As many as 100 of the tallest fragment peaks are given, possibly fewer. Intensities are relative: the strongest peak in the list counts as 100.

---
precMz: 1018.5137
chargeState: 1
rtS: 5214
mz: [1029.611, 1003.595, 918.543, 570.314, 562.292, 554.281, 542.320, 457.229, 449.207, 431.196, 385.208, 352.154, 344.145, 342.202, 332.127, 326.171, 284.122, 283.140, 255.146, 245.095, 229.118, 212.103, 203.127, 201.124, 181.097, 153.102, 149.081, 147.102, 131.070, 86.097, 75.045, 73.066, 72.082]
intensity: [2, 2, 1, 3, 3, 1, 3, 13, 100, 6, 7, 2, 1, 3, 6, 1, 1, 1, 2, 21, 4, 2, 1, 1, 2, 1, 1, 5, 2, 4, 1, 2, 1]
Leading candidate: LDIDIPM[+15.9949]SV [85%] / LDLDIPM[+15.9949]SV [15%]
Modified residues: oxidation on M7; Precursor error: +1.2 ppm; Matched intensity: 86%; Bond coverage: 5 of 8; Order not fixed by the main ion series: L1-D2, M7-V9
Annotated peaks, taking the likeliest candidate:
  352.154 y(3)
  449.207 y(4)
  562.292 y(5)
  229.118 b(2)
  342.202 b(3)
  457.229 b(4)
  570.314 b(5)
  385.208 y(4)-CH4SO
  431.196 y(4)-H2O
  201.124 a(2)
  542.320 a(5)
  245.095 internal PM[+15.9949]
  326.171 internal DIP
  332.127 internal PM[+15.9949]S
  344.145 internal DID
  72.082 Imm-V
  86.097 Imm-L/I

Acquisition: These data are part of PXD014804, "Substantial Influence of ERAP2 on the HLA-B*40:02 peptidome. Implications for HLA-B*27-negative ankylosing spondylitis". The sample was taken from Homo sapiens. Conditions of this sample: strain: HMy2.C1R transfected with HLA-B*40:02; material: B lymphoblastoid cells; extract: HLA class I-bound peptides (W6/32 immunoaffinity, acid elution). The peptides under study were measured in the absence of a protease digestion step. Instrument and fragmentation method: Q Exactive, HCD.